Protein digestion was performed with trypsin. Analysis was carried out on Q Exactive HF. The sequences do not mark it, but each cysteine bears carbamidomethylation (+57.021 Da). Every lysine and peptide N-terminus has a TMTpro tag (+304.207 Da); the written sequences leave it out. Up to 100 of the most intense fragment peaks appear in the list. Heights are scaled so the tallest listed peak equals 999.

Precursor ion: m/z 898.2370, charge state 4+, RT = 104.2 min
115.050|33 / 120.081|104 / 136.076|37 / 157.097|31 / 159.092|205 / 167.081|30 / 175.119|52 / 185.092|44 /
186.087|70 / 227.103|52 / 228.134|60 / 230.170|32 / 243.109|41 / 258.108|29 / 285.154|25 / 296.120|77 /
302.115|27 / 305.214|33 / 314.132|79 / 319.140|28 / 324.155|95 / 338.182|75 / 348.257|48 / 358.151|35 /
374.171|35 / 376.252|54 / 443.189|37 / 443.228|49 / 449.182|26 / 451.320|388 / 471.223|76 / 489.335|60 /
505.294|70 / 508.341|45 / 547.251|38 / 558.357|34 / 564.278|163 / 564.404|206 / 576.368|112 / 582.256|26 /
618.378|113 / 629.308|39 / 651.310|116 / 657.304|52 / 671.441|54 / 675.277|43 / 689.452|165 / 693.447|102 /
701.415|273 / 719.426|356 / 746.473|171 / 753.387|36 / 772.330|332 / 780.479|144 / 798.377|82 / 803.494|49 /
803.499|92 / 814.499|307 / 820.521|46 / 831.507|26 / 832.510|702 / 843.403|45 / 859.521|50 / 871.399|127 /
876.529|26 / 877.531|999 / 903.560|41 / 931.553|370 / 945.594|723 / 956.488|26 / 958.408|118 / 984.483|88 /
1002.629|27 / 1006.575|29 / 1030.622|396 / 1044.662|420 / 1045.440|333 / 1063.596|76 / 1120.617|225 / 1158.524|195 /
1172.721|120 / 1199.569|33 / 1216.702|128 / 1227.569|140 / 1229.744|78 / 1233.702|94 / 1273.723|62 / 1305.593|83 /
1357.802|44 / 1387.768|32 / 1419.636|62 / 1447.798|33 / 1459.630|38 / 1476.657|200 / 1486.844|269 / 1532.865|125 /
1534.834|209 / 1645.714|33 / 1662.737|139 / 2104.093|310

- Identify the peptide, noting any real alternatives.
  AEITLLVQGQEPPEFWDVLGGEPSEIK
How sure: 0.99

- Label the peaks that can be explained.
  451.320 → y1 +K
564.404 → y2 +I
693.447 → y3 +E
780.479 → y4 +S
877.531 → y5 +P
1006.575 → y6 +E
1063.596 → y7 +G
1120.617 → y8 +G
1233.702 → y9 +L
1447.798 → y11 +DV
2104.093 → y16
376.252 → b1 +A
505.294 → b2 +E
618.378 → b3 +I
719.426 → b4 +T
832.510 → b5 +L
945.594 → b6 +L
1044.662 → b7 +V
1172.721 → b8 +Q
1229.744 → b9 +G
1357.802 → b10 +Q
1486.844 → b11 +E
859.521 → y5-H2O
701.415 → b4-H2O
814.499 → b5-H2O
348.257 → a1
115.050 → internal GG
157.097 → internal PS-CO
167.081 → internal PS-H2O
185.092 → internal PS
186.087 → internal QG
227.103 → internal EP
228.134 → internal VQ
258.108 → internal QE
285.154 → internal VQG
302.115 → internal WD
324.155 → internal EPP
374.171 → internal PEF
443.189 → internal QGQE
449.182 → internal FWD
471.223 → internal PPEF
657.304 → internal PPEFW
675.277 → internal PEFWD
772.330 → internal PPEFWD
120.081 → F immonium
159.092 → W immonium
305.214 → tag ion
Probable second peptide in the scan: ALSLGGQVWGNFLSCFSPEYR (3+), giving y1 175.119, y2 338.182, b2 489.335, y4 564.278, b3 576.368, y5 651.310, b4 689.452, b5 746.473, y6 798.377, b6 803.494, b7 931.553, y7 958.408, b8 1030.622, y8 1045.440, y9 1158.524, b9 1216.702, b10 1273.723, y10 1305.593, b11 1387.768, y11 1419.636, y12 1476.657, b12 1534.834, y13 1662.737